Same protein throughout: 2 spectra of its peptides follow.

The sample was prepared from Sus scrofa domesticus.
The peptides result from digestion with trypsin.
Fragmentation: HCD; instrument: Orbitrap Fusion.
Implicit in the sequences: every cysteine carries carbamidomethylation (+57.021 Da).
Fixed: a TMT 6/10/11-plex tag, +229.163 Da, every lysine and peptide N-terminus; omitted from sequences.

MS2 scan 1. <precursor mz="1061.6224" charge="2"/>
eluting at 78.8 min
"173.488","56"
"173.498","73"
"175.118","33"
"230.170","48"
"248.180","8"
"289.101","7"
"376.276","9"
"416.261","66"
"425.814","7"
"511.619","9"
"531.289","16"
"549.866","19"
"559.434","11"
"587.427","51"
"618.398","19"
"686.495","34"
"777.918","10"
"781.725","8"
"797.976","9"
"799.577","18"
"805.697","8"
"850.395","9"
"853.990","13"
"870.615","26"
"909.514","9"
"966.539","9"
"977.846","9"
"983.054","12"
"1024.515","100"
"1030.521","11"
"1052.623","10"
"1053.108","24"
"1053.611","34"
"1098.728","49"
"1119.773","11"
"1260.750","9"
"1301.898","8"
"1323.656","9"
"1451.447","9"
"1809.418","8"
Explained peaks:
* 175.118 = y1
* 230.170 = cleaved tag
* 416.261 = y3
* 531.289 = y4
* 559.434 = a1
* 587.427 = b1
* 618.398 = b7++
* 686.495 = b2
* 799.577 = b3
* 853.990 = b11++
* 870.615 = b4
* 909.514 = b12-NH3++
* 1024.515 = y8
* 1052.623 = prec-H2O++
* 1053.108 = prec-NH3++
* 1053.611 = prec-NH3++ 13C
* 1098.728 = b6
* 1323.656 = y11
Candidate: KVLAIDHLNEDQLR (confidence 99%)

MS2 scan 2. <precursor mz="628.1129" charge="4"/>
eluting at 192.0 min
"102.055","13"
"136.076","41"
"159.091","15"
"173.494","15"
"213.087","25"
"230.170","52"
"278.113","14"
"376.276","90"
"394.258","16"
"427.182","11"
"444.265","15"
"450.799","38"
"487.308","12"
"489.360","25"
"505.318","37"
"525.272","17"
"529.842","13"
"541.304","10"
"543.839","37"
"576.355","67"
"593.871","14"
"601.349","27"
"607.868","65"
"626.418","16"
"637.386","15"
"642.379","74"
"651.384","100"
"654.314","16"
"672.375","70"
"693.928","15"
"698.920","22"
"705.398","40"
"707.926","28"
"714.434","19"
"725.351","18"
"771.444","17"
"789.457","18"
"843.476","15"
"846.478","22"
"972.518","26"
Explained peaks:
* 102.055 = Imm-E
* 136.076 = Imm-Y
* 159.091 = Imm-W
* 230.170 = cleaved tag
* 278.113 = internal YN
* 376.276 = y1
* 394.258 = b3++
* 450.799 = b4++
* 487.308 = y2-H2O
* 505.318 = y2
* 543.839 = b5++
* 576.355 = y3
* 607.868 = b6++
* 642.379 = b7-H2O++
* 651.384 = b7++
* 698.920 = b8-H2O++
* 705.398 = y4
* 707.926 = b8++
* 789.457 = b9++
* 846.478 = b10++
Candidate: AKELWQSIYNLEAEK (confidence 99%)

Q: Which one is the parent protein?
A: Troponin T, cardiac muscle (Tnnt2, H8WGD3).

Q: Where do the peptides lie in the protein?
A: KVLAIDHLNEDQLR (226-239), AKELWQSIYNLEAEK (242-256).

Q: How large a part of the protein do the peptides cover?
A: 10% of the protein: 29 of 297 residues.